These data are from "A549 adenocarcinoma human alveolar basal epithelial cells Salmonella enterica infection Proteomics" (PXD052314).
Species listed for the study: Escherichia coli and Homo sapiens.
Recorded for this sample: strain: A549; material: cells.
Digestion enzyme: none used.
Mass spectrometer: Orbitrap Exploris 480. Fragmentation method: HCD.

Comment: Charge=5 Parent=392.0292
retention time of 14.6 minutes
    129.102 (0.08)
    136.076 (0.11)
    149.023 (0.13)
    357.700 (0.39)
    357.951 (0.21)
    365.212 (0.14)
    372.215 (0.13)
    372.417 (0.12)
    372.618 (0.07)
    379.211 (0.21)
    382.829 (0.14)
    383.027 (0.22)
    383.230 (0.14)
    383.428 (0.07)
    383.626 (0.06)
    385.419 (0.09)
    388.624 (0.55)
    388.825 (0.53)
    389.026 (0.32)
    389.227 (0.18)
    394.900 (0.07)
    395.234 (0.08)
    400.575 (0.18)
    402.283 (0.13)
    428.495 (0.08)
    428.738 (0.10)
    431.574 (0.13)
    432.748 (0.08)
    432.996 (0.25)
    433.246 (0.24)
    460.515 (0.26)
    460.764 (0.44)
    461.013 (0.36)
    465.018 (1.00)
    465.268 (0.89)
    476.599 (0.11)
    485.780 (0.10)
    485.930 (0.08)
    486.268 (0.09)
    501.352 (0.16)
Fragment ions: {"402.283": "y3+", "501.352": "y4+", "400.575": "y9+++", "379.211": "b6++", "431.574": "b10+++", "485.930": "b11+++", "388.624": "precursor-NH3^5", "136.076": "imm Y", "388.825": "precursor-NH3^5 M+1", "389.026": "precursor-NH3^5 M+2", "389.227": "precursor-NH3^5 M+3", "486.268": "b11+++ M+1"}
Proposed peptide: ARLRMEKRHNYVRKV
Assignment confidence: 90%
Other possibilities: none
Modifications: none | Elemental formula: C84H146N32O20S | Theoretical neutral mass: 1955.1112 Da | Precursor mass error: -0.8 ppm | Intensity explained: 30% | Bonds covered: 4 of 14 | Protein match: Eukaryotic peptide chain release factor subunit 1 (ETF1, P62495) | Location: 191-205 | Species: Homo sapiens | Observed mass: 1955.110 Da